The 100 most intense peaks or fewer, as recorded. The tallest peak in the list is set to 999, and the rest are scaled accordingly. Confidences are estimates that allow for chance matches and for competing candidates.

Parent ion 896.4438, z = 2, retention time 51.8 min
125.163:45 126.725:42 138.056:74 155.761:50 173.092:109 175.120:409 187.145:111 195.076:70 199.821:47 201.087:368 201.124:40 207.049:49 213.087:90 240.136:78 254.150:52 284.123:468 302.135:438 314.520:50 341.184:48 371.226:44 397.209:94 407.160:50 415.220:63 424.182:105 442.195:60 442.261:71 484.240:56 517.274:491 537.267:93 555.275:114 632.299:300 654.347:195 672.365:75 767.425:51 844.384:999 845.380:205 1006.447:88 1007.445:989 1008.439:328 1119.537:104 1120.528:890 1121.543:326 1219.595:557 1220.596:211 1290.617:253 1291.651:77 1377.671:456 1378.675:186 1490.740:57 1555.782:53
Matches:
* AETISAVLYPN(+0.98)DNLDR, probability 98%
PTMs: deamidation on N11
Chemical formula: C77H122N20O29
Monoisotopic mass: 1790.8687 Da
Mass error: +2.4 ppm
Matched intensity: 79%
Bond coverage: 11 of 15
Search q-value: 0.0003
Protein match: Alpha-1,4 glucan phosphorylase (SMACR_09126, A0A8S8ZGG3)
Position in protein: 330-345
Taxon: Sordaria macrospora
Precursor neutral mass: 1790.873 Da
Stretches of unproven order: A1-E2, P10-N11, N13-D15
Peak labels:
mz,ion
173.092,a2
175.120,y1
201.087,b2
201.124,internal IS
213.087,internal PN(+0.98)
284.123,b3-H2O
302.135,b3
397.209,b4-H2O
415.220,b4
484.240,b5-H2O
517.274,y4
555.275,b6-H2O
632.299,y5
654.347,b7-H2O
672.365,b7
767.425,b8-H2O
844.384,y7
845.380,y7 iso1
1007.445,y8
1120.528,y9
1219.595,y10
1220.596,y10 iso1
1290.617,y11
1377.671,y12
1378.675,y12 iso1
1490.740,y13

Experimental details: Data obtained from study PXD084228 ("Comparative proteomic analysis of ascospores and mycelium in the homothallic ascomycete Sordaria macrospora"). Sample from Sordaria macrospora. The study compares the proteomes of wild-type Sordaria macrospora sexual spores (ascospores) and vegetative mycelium to understand spore stress resistance. Three biological replicates per stage were analysed by label-free quantitative LC-MS after gel fractionation of each sample. Recorded for this sample: genotype: wild type; medium: SWG medium. Peptides were produced with trypsin as the protease. The instrument was Q Exactive HF, and the fragmentation method was HCD.